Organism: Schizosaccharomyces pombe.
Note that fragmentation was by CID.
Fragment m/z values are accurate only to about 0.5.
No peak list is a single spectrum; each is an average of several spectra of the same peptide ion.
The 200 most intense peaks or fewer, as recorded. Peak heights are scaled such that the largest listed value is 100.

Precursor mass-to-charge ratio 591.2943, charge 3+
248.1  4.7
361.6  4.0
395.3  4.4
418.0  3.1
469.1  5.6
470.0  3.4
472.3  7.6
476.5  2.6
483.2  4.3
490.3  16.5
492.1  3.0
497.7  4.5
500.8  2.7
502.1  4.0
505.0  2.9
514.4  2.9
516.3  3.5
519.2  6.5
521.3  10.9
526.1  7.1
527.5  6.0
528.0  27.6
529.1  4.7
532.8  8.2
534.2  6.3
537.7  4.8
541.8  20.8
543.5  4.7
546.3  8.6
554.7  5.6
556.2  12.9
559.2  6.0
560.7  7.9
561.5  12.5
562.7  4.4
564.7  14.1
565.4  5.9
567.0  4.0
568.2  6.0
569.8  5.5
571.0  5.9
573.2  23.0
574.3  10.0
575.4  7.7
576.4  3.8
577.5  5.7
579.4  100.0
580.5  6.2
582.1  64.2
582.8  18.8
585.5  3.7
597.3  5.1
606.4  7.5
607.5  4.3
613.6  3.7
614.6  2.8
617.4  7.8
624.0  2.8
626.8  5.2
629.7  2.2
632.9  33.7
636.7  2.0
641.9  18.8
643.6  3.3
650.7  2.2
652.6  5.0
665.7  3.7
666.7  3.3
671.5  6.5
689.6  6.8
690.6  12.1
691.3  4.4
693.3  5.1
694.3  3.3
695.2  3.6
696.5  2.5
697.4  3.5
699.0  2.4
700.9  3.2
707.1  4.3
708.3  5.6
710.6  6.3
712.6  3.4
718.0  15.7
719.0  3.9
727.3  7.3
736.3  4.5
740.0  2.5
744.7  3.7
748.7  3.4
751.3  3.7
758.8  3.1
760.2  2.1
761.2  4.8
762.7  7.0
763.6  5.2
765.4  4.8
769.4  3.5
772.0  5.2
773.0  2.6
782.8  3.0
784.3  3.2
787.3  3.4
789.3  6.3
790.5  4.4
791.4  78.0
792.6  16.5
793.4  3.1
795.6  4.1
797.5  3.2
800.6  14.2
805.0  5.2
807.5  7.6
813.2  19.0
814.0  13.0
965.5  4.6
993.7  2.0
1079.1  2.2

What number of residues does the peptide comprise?
The peptide has 17 residues.

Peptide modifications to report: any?
Yes; carbamidomethylation on C14.

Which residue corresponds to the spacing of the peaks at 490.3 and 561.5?
The separation is 71.2, consistent with alanine (A) at residue mass 71.0.

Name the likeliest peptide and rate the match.
ATFGLAEAGFNTAC[Carbamidomethyl]ITK
Assignment confidence: confident, 99%
Competing matches: n/a

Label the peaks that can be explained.
| m/z | ion |
|---|---|
| 490.3 | b5 |
| 521.3 | y4 |
| 541.8 | y10^2 |
| 561.5 | b6 |
| 582.1 | b12-18^2 |
| 632.9 | y12-18^2 |
| 641.9 | y12^2 |
| 690.6 | b7 |
| 718.0 | y14-18^2 |
| 791.4 | y15-18^2 |
| 800.6 | y15^2 |
| 807.5 | y7 |
| 965.5 | b10 |